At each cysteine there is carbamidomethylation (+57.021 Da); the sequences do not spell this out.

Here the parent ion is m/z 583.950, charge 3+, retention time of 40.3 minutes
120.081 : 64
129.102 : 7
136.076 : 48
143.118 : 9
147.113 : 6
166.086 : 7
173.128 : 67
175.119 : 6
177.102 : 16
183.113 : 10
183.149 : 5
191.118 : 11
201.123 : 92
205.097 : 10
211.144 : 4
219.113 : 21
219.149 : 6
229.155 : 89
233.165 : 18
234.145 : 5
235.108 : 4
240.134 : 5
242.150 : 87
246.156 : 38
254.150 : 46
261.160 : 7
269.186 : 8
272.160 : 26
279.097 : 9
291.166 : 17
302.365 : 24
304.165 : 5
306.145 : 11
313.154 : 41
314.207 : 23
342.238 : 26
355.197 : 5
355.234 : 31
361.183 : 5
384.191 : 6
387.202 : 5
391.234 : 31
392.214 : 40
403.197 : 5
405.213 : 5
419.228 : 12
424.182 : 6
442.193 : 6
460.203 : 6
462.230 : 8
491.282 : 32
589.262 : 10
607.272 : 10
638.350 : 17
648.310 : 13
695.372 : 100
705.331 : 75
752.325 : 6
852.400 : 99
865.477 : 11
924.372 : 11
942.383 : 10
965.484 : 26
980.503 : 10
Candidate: VGTSDFYDGIGFVTGSK
Confidence: 98%
Calculated monoisotopic mass: 1748.8257 Da
Explained intensity: 29%
Cleavages seen: 12 of 16
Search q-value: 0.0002
Protein match: Major outer membrane protein (lpg2961, Q5ZRC1)
Specificity: one end was not made by the enzyme
Stretches of unproven order: V1-D5
Matched peaks: 120.081 -> imm. F, 129.102 -> a2+, 136.076 -> imm. Y, 147.113 -> y1+, 234.145 -> y2+, 240.134 -> b3-H2O+, 291.166 -> y3+, 304.165 -> internal GFV, 392.214 -> y4+, 405.213 -> internal GFVT, 442.193 -> b5-H2O+, 460.203 -> b5+, 491.282 -> y5+, 589.262 -> b6-H2O+, 607.272 -> b6+, 638.350 -> y6+, 695.372 -> y7+, 752.325 -> b7-H2O+, 865.477 -> y9+, 924.372 -> b9-H2O+, 942.383 -> b9+, 980.503 -> y10+

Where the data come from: The sample was prepared from Legionella pneumophila. Sucrose gradient membrane fractionation into 12 fractions, optional 8 M urea extraction, SDS-PAGE, in-gel trypsin/chymotrypsin digestion; Easy-nLC 1200 reversed phase 57 or 87 min gradient, Q Exactive HF data-dependent HCD. The proteins underwent trypsin digestion. Acquired with HCD fragmentation.